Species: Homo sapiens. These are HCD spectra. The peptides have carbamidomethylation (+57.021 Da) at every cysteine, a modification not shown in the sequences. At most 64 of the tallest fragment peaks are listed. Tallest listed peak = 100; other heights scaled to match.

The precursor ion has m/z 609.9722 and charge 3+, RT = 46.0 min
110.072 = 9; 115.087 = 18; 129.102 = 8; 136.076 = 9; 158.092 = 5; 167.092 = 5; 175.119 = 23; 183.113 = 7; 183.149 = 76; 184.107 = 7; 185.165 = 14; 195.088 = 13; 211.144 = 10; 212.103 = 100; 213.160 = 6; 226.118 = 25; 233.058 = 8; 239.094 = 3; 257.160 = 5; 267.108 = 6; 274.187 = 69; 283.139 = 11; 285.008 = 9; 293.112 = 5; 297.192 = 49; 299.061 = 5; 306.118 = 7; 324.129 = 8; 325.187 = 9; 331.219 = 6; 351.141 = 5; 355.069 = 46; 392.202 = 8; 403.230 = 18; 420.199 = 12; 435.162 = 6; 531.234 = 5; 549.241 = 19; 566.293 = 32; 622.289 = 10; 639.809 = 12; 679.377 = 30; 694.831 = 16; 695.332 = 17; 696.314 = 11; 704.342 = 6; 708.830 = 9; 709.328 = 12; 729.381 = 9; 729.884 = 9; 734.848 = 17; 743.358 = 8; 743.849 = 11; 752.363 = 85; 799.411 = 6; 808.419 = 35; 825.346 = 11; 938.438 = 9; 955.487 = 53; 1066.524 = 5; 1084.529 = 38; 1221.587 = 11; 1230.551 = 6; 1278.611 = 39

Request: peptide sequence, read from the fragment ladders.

Charge 3+ and m/z 609.9722 put the neutral mass of the precursor at 1826.895 Da.

y series, read from the C-terminus, starting from water plus a proton (19.018):
y1 175.119: +156.101 = R
y2 274.187: +99.068 = V
y3 403.230: +129.043 = E
y4 566.293: +163.063 = Y
y5 679.377: +113.084 = L/I
y6 808.419: +129.042 = E
y7 955.487: +147.068 = F
y8 1084.529: +129.042 = E
y9 1221.587: +137.058 = H
y10 1278.611: +57.024 = G
Spacing between the final y ion and MH+: 549.29 = residues left unassigned

b series | from N-terminus | start H+ (1.007):
b 212.103: +211.096 = a gap that could be N + P
b 325.187: +113.084 = L/I

b 325.187 plus y 1278.611 differs from the neutral mass plus two protons by 225.11 = a gap that could be P + Q

Together the steps give [211.096]L[225.11]GHEFELYEVR, with each open stretch written as its mass. Mass does not tell L from I, so L stands for either.

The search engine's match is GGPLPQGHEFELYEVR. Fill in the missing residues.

GGP weighs 211.096, for the gap of 211.096.
PQ weighs 225.111, for the gap of 225.11.
Whole peptide: calculated 1826.895 Da, measured 1826.895.

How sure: 0.99
Labelled peaks:
b3: 212.103
y12²⁺: 752.363
int PL-CO: 183.149
y2: 274.187
y7: 955.487
a4: 297.192
y10: 1278.611
y8: 1084.529
y6: 808.419
y4: 566.293
y5: 679.377
int PQ: 226.118
y1: 175.119
int PQGHE: 549.241
y3: 403.230
y11-H2O²⁺ M+1: 695.332
y11-H2O²⁺: 694.831
int GH: 195.088
int PQGH: 420.199
y10²⁺: 639.809
y9: 1221.587
int PQG: 283.139
int PQGHEF: 696.314
y12-NH3²⁺: 743.849
int PL: 211.144
immonium H: 110.072
b4: 325.187
immonium Y: 136.076
int GHE: 324.129
y12-H2O²⁺: 743.358
int GHE-H2O: 306.118
a3: 184.107
b13-H2O²⁺: 704.342
int HE: 267.108
y8-H2O: 1066.524
y2-NH3: 257.160
y1-NH3: 158.092
int GH-CO: 167.092
int YE: 293.112